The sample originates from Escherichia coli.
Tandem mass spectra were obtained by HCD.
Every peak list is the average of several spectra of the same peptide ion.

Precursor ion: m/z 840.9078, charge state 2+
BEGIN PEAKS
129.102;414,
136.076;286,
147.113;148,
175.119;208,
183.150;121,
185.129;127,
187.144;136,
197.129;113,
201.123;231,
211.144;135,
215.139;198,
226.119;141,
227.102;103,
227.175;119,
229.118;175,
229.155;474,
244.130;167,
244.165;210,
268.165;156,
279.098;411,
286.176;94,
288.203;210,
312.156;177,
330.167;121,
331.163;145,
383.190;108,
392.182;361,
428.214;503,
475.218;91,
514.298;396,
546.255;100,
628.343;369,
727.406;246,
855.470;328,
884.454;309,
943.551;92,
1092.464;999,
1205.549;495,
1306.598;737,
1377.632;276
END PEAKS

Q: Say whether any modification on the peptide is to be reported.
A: Yes, modified as follows: oxidation on M5.

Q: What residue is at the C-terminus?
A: R, that is, arginine.

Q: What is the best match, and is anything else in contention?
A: YDLAM[Oxidation]LCQVNPELR
ID confidence: confident

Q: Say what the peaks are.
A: immonium Y 136.08, y1 175.12, b2 279.10, y2 288.20, b3 392.18, y4 514.30, b5-CH4SO 546.26, y5 628.34, y6 727.41, y7 855.47

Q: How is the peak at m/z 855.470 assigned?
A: The signal at m/z 855.470 is annotated y7: the last 7 residues (QVNPELR), charge 1+.